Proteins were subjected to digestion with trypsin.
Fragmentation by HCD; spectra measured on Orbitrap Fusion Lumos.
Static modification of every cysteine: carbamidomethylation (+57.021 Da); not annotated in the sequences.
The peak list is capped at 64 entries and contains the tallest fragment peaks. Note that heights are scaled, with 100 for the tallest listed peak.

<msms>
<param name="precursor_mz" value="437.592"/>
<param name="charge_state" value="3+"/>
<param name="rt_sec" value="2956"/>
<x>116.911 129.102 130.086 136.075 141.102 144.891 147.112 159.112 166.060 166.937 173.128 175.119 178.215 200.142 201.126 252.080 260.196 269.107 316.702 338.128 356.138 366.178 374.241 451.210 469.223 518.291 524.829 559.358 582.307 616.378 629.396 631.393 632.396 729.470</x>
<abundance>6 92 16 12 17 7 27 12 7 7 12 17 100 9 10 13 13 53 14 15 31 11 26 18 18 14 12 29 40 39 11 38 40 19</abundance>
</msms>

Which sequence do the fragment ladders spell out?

A neutral mass of 1309.754 Da follows from the precursor at m/z 437.592 with charge 3+.

y ladder as read from the C-terminus, with water plus a proton (19.018) as the base:
y1 147.112: +128.094 = K
y2 260.196: +113.084 = L/I
y3 374.241: +114.045 = N
y? 616.378: +242.137 = a gap that may be E + L/I, or K + N (this step gives no order)
How far from the last y ion to MH+? 694.38 = residues not identified by this step

b series from the N-terminal end, starting value H+ (1.007):
b2 269.107: +268.100 = a gap that may be H + M (this step gives no order)
b3 356.138: +87.031 = S
b4 469.223: +113.085 = L/I
b5 582.307: +113.084 = L/I

Across the two ladders, b 582.307 to the complement of y 616.378: 113.08 = L/I

Together the steps give [gap 268.100]SLLL[gap 242.137]NLK, with each open stretch written as its mass. L is written for L/I.

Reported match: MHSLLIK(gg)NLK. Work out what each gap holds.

MH weighs 268.099, for the gap of 268.100.
K(gg) weighs 242.138, for the gap of 242.137.
Peptide mass: 1309.754 Da (calculated).

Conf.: 99%
Matched peaks:
y1-H2O: 129.102
b2: 269.107
b5: 582.307
y4: 616.378
b3: 356.138
y1: 147.112
y3: 374.241
b4: 469.223
b4-H2O: 451.210
y1-NH3: 130.086
b3-H2O: 338.128
y2: 260.196